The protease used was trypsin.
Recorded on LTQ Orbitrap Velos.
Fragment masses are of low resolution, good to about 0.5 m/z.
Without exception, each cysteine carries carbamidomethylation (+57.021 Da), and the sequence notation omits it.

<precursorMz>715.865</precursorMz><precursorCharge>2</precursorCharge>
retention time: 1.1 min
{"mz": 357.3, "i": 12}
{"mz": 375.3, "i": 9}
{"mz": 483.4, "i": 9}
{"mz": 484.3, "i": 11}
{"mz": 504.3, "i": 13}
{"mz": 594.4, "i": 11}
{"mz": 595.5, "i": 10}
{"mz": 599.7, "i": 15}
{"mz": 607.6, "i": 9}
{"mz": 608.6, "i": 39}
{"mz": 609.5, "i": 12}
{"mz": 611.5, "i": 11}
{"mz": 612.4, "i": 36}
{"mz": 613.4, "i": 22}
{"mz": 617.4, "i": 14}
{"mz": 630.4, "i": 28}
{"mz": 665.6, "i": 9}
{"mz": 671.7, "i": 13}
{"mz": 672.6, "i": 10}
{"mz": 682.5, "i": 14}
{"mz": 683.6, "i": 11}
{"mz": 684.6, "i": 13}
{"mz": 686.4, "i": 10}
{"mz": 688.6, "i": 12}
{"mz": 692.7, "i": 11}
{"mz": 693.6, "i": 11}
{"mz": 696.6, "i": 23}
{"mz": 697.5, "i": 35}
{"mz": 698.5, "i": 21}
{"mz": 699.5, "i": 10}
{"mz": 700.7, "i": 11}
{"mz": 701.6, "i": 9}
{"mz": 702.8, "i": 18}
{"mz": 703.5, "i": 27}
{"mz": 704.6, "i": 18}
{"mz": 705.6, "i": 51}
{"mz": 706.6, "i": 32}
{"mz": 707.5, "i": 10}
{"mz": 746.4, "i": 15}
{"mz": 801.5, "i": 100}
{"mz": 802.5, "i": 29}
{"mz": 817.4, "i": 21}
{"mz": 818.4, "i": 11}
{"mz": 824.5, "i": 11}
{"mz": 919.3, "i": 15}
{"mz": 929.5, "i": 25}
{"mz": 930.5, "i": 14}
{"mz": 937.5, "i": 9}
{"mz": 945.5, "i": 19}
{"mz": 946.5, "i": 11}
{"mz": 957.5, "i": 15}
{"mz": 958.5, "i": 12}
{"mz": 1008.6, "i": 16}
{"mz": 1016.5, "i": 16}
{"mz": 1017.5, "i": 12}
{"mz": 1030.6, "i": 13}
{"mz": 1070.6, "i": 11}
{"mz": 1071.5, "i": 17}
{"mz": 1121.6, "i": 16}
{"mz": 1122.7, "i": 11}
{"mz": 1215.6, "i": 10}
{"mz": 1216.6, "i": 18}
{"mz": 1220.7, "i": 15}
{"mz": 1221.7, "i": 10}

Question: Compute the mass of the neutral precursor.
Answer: The m/z less the proton mass (1.00728), all multiplied by 2, is 1429.715 Da.

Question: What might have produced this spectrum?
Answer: TIDATQPLDAVMR
Reliability: confident

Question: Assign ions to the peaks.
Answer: 484.3: b(5)-H2O, 608.6: y(11)++, 612.4: b(6)-H2O, 630.4: b(6), 665.6: y(12)++, 686.4: y(6)-H2O, 801.5: y(7), 802.5: y(7) M+1, 929.5: y(8), 930.5: y(8) M+1, 937.5: b(9)-H2O, 1008.6: b(10)-H2O, 1030.6: y(9), 1216.6: y(11)